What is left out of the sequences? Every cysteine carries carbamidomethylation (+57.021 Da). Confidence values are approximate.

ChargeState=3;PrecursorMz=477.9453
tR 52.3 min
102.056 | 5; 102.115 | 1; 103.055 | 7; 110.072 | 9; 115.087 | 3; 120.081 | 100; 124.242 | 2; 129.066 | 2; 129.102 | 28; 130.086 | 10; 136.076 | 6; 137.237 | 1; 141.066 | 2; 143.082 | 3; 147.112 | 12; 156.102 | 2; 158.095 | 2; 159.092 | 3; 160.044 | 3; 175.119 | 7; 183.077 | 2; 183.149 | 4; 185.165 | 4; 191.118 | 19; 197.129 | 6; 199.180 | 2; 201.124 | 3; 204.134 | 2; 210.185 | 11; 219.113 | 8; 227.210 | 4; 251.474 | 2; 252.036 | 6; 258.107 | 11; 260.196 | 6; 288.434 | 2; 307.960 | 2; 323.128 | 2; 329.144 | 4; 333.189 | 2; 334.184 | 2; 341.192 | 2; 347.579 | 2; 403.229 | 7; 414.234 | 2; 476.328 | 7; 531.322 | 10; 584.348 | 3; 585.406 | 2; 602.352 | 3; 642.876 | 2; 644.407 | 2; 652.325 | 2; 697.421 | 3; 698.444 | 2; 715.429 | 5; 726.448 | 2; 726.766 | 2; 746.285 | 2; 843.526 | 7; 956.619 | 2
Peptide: FAADAIKLENVLK [secure, 99%]
Modified residues: none
Calculated mass: 1430.8133 Da
Precursor mass error: +0.5 ppm
Matched intensity: 61%
Backbone bonds with an ion: 8 of 12
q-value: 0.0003
Source protein: Transaldolase (RRG08_012317, A0AAE1BB11)
Location: 313-325
Marked peaks:
- Imm-E, 102.056
- AA-CO internal, 115.087
- Imm-F, 120.081
- y1-H2O, 129.102
- y1-NH3, 130.086
- AA internal, 143.082
- y1, 147.112
- a2, 191.118
- b2, 219.113
- AAD internal, 258.107
- y2, 260.196
- AADA internal, 329.144
- y5-H2O, 584.348
- y5, 602.352
- y12++, 642.876
- y6-H2O, 697.421
- y6, 715.429
- y7, 843.526
- y8, 956.619

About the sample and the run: The sample was obtained from Elysia crispata. The sample: material: mucus; time: adult. Digest: trypsin. The instrument in this experiment was Q Exactive; ions were fragmented by HCD.